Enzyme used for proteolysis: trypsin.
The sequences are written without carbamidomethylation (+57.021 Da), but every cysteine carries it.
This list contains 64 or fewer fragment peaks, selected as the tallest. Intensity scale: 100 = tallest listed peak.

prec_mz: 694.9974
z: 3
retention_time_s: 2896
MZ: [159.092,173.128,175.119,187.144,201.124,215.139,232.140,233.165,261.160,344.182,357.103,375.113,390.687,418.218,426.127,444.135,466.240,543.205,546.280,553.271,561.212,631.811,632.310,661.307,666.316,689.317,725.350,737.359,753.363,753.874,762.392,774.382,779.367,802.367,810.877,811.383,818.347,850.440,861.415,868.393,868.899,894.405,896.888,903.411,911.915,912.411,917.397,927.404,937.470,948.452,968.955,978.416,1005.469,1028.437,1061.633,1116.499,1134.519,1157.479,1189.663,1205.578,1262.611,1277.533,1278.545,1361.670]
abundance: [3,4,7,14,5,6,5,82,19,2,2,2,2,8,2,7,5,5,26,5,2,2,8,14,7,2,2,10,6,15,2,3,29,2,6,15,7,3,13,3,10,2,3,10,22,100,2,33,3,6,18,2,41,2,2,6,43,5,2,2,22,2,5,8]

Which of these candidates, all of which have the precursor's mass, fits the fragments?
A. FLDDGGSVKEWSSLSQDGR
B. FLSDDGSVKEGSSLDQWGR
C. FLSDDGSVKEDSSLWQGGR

B = FLSDDGSVKEGSSLDQWGR. Matched b and y ions per candidate: 6 for A, 18 for B and 12 for C.

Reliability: confident
Marked peaks:
y(1): 175.119
y(2): 232.140
y(3): 418.218
y(4): 546.280
y(5): 661.307
y(6): 774.382
y(7): 861.415
y(8): 948.452
y(9): 1005.469
y(10): 1134.519
y(11): 1262.611
y(11)^2+: 631.811
y(12): 1361.670
y(14)^2+: 753.363
y(15)^2+: 810.877
y(16)^2+: 868.393
y(17)^2+: 911.915
b(2): 261.160
y(10)-18: 1116.499
y(15)-17^2+: 802.367
y(17)-17^2+: 903.411
a(2): 233.165
parent-17^3+: 689.317
int(LS-28): 173.128
int(LS): 201.124
int(SDDG): 375.113
imm(W): 159.092